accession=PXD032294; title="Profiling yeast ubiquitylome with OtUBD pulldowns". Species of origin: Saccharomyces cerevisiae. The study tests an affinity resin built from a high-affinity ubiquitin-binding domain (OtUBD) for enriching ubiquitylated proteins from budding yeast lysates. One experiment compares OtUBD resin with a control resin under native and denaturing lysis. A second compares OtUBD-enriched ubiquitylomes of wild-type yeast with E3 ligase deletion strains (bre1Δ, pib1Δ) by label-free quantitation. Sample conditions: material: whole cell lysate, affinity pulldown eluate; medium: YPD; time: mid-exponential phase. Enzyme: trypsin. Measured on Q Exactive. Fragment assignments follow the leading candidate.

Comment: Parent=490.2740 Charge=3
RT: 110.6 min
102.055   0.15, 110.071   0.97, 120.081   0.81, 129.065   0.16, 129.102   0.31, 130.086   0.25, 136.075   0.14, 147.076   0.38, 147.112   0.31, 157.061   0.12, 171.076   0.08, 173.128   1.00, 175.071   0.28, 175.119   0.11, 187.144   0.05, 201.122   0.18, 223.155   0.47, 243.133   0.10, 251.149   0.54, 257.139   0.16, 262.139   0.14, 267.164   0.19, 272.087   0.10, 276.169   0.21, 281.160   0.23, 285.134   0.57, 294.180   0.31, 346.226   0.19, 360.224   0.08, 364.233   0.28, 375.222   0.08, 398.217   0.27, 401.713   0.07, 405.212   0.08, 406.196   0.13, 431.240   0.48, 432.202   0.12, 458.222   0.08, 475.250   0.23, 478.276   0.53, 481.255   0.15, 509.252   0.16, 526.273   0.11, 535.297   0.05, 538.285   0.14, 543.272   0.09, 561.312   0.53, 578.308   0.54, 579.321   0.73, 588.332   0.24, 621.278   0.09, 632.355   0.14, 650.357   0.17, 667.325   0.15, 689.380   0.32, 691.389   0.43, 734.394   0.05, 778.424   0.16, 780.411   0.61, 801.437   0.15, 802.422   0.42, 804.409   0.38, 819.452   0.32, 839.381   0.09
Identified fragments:
147.11,y1
294.18,y2
431.24,y3
578.31,y4
691.39,y5
819.45,y6
251.15,b2
364.23,b3
478.28,b4
579.32,b5
650.36,b6
778.42,b7
129.10,y1-H2O
130.09,y1-NH3
276.17,y2-H2O
802.42,y6-NH3
401.71,y6-NH3 2+
346.23,b3-H2O
561.31,b5-H2O
281.16,b5-H2O 2+
632.36,b6-H2O
223.16,a2
257.14,FH-CO internal
285.13,FH internal
398.22,IFH internal
432.20,FHF internal
526.27,QIFH internal
110.07,imm. H
120.08,imm. F
Candidate: HILNTAQIFHFK
Certainty: high
PTMs: none; Molecular formula: C70H105N19O16; Mass error: +1.0 ppm; Intensity explained: 62%; Backbone bonds with an ion: 10 of 11; Protein's organism: Saccharomyces cerevisiae; Precursor neutral mass: 1467.800 Da